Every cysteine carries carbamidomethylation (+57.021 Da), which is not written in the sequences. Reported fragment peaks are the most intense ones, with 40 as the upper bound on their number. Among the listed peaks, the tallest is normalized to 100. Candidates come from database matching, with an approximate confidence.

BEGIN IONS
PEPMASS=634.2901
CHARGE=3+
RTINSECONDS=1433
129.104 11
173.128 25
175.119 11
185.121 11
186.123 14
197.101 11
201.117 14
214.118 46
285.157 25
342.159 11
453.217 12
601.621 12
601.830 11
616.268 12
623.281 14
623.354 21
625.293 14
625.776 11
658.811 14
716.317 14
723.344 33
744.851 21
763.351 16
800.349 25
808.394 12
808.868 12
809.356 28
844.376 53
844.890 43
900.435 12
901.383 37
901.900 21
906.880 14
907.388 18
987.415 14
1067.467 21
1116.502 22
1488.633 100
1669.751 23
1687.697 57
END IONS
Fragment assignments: 175.119 y1, 763.351 y5, 1116.502 y8, 658.811 y10^2, 716.317 y11^2, 1488.633 y12, 808.868 y13^2, 844.376 y14^2, 901.383 y15^2, 214.118 b2, 285.157 b3, 800.349 y13-17^2, 1669.751 y14-18, 453.217 b5-17, 186.123 a2
Peptide call: VNAQGDSIESHSEWWR
Assignment confidence: 0.99
Not ruled out: none in contention
PTMs: none | Molecular formula: C82H117N25O28 | Theoretical neutral mass: 1899.8500 Da | Precursor mass error: -0.8 ppm | Matched intensity: 47% | Backbone bonds with an ion: 9 of 15 | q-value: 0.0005 | Taxon: Opisthorchis viverrini | Observed mass: 1899.848 Da

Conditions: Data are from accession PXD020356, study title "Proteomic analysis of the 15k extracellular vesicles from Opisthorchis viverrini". Material from Opisthorchis viverrini was analysed. Recorded for this sample: material: extracellular vesicles pelleting at 15,000 g (microvesicles); extract: EV cargo (luminal) proteins. Protein cleavage by trypsin. The instrument in this experiment was TripleTOF 6600.